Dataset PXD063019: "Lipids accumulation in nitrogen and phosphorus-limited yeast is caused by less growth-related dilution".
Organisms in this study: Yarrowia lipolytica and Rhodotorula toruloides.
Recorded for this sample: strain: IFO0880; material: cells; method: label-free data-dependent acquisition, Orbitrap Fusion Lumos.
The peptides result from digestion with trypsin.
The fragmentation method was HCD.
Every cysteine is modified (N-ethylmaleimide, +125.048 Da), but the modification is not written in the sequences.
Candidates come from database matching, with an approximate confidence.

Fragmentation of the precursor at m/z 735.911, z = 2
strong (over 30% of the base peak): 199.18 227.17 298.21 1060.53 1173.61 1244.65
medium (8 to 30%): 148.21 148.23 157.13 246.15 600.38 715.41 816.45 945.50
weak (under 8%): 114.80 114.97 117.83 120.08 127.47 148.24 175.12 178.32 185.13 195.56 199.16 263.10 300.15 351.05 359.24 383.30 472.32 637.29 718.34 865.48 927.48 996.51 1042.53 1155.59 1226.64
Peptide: LLAIDETDQLIAR
Probability: 0.99
Modified residues: none | Formula: C64H111N17O22 | Share of listed intensity explained: 87% | Bond coverage: 11 of 12 | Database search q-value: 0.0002 | Observed mass: 1469.807 Da
Peak labels:
157.13	int. LA-CO
175.12	y1+
185.13	int. LA
199.18	a2+
227.17	b2+
246.15	y2+
298.21	b3+
300.15	int. AID
359.24	y3+
472.32	y4+
600.38	y5+
715.41	y6+
816.45	y7+
927.48	y8-H2O+
945.50	y8+
1042.53	y9-H2O+
1060.53	y9+
1155.59	y10-H2O+
1173.61	y10+
1226.64	y11-H2O+
1244.65	y11+